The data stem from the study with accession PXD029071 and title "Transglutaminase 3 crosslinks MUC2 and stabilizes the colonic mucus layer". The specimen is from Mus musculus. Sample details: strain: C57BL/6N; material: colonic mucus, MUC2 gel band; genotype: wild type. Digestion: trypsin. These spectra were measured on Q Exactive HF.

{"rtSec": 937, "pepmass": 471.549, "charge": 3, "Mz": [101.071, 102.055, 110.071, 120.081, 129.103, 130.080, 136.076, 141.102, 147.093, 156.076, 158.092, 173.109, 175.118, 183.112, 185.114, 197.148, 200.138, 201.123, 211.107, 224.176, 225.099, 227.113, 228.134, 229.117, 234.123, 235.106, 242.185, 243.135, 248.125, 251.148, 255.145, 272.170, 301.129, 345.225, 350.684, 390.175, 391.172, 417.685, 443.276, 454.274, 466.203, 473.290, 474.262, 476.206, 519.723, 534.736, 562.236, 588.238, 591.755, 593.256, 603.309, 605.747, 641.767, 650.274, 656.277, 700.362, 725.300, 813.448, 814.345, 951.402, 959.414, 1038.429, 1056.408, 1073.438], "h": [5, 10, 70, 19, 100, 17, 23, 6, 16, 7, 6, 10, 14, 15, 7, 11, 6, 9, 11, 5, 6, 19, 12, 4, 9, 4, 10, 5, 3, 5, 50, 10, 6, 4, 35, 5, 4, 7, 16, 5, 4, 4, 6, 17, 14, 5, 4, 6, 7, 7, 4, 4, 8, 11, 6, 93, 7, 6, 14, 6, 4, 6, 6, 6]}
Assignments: 102.06: immonium E, 110.07: immonium H, 120.08: immonium F, 136.08: immonium Y, 200.14: a2, 211.11: b2-NH3, 227.11: y2, 228.13: b2, 390.18: y3, 476.21: y8 2+, 519.72: y9 2+, 593.26: y10 2+, 641.77: y11-NH3 2+, 650.27: y11 2+, 656.28: y5, 814.35: y7, 951.40: y8, 1038.43: y9
What it could be:
  LNFSHGTHEYHA (very strong, 99%)
Modifications: none
Chemical formula: C63H85N19O19
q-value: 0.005
Protein match: Pyruvate kinase PKM (Pkm, P52480)
Protein positions: 74-85
Protein's organism: Mus musculus
Cleavage: one end was not made by the enzyme
Order not shown by the fragments: G6-T7, H8-E9, H11-A12